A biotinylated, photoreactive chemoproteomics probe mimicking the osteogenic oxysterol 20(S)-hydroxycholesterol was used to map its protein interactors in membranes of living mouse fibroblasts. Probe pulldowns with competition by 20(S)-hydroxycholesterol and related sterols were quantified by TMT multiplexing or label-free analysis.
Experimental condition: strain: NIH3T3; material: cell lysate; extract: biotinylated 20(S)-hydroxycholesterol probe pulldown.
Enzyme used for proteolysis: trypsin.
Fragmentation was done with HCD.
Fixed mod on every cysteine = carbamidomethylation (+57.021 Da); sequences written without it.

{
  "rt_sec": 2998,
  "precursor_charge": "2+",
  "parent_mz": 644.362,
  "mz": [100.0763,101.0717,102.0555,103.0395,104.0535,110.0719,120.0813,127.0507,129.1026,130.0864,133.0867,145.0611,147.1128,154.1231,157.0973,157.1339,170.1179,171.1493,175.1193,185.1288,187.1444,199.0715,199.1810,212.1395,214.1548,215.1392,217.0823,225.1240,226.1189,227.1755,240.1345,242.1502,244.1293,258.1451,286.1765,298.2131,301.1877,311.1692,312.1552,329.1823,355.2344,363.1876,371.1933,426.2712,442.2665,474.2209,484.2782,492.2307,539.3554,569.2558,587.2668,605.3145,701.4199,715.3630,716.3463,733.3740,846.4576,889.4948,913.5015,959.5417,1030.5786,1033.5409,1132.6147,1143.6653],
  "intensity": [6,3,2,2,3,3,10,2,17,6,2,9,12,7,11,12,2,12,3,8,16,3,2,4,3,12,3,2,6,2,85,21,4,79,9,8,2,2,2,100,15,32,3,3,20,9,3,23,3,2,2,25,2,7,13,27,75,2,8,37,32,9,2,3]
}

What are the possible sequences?
#1 (+43.01)-TLAILQIESEK (prob. 90%)

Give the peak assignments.
y(1) at 147.1128; y(3) at 363.1876; y(4) at 492.2307; y(5) at 605.3145; y(6) at 733.3740; y(7) at 846.4576; y(8) at 959.5417; y(9) at 1030.5786; y(10) at 1143.6653; b(1) at 145.0611; b(2) at 258.1451; b(3) at 329.1823; b(4) at 442.2665; y(1)-H2O at 129.1026; y(1)-NH3 at 130.0864; y(4)-H2O at 474.2209; y(6)-H2O at 715.3630; y(6)-NH3 at 716.3463; b(2)-H2O at 240.1345; b(3)-H2O at 311.1692; a(3) at 301.1877; LA-CO internal at 157.1339; LA internal at 185.1288; ES-H2O internal at 199.0715; IL-CO internal at 199.1810; LQ-CO internal at 214.1548; ES internal at 217.0823; IL internal at 227.1755; LQ internal at 242.1502; LAI internal at 298.2131; ILQ internal at 355.2344; QIE internal at 371.1933; AILQ internal at 426.2712; LQIE internal at 484.2782; imm. Q at 101.0717; imm. E at 102.0555

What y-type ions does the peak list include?
y1, y3, y4, y5, y6, y7, y8, y9 and y10.

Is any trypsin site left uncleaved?
Missed cleavages: none.